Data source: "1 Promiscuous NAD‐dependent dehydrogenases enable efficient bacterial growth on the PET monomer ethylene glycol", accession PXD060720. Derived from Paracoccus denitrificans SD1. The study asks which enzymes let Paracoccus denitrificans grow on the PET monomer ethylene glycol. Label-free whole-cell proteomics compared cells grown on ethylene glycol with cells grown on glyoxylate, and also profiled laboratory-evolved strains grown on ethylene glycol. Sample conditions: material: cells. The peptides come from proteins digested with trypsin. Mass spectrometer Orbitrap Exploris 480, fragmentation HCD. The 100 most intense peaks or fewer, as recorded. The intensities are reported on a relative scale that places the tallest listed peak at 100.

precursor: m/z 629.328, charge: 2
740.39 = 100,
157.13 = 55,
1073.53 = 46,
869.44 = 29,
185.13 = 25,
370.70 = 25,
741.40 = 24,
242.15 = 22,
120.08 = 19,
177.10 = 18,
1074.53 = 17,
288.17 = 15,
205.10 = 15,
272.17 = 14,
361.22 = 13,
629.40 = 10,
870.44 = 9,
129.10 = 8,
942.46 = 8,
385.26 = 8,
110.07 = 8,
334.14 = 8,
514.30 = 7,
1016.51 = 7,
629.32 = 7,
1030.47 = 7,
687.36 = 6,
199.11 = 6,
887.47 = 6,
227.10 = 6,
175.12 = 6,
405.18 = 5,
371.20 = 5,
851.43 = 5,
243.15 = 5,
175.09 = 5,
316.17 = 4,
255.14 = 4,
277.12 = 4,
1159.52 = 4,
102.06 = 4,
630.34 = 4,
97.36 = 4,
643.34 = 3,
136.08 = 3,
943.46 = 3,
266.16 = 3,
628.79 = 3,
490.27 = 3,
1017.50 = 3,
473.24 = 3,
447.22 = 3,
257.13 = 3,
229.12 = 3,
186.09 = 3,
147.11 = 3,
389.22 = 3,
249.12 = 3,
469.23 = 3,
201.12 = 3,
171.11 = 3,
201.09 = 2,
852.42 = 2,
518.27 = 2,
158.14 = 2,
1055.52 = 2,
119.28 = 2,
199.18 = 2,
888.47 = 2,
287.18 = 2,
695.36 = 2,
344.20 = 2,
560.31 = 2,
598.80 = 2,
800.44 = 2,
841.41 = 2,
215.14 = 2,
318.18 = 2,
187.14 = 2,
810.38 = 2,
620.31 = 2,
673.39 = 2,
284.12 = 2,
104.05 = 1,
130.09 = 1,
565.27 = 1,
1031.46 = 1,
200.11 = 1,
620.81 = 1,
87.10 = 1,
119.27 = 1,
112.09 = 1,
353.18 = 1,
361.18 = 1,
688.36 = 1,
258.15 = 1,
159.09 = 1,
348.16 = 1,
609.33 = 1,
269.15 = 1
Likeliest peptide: ALGFEPEELPR (99%)
Formula: C57H88N14O18; Backbone bonds with an ion: 9 of 10; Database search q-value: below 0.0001
Fragment ions: [(102.06, "immonium E"), (112.09, "immonium R-NH3"), (120.08, "immonium F"), (157.13, "a(2)"), (158.14, "a(2) isotope"), (171.11, "int LG"), (175.12, "y(1)"), (177.10, "int GF-CO"), (185.13, "b(2)"), (199.11, "int EP-CO"), (200.11, "int EP-CO isotope"), (205.10, "int GF"), (227.10, "int EP"), (242.15, "b(3)"), (243.15, "b(3) isotope"), (249.12, "int FE-CO"), (255.14, "y(2)-NH3"), (272.17, "y(2)"), (277.12, "int FE"), (318.18, "int LGF"), (334.14, "int GFE"), (361.22, "a(4)"), (370.70, "y(6)²⁺"), (371.20, "y(6)²⁺ isotope"), (385.26, "y(3)"), (389.22, "b(4)"), (447.22, "int LGFE"), (469.23, "int PEEL"), (490.27, "a(5)"), (514.30, "y(4)"), (518.27, "b(5)"), (629.32, "precursor²⁺"), (643.34, "y(5)"), (740.39, "y(6)"), (741.40, "y(6) isotope"), (851.43, "y(7)-H2O"), (852.42, "y(7)-H2O isotope"), (869.44, "y(7)"), (870.44, "y(7) isotope"), (1016.51, "y(8)"), (1017.50, "y(8) isotope"), (1055.52, "y(9)-H2O"), (1073.53, "y(9)"), (1074.53, "y(9) isotope")]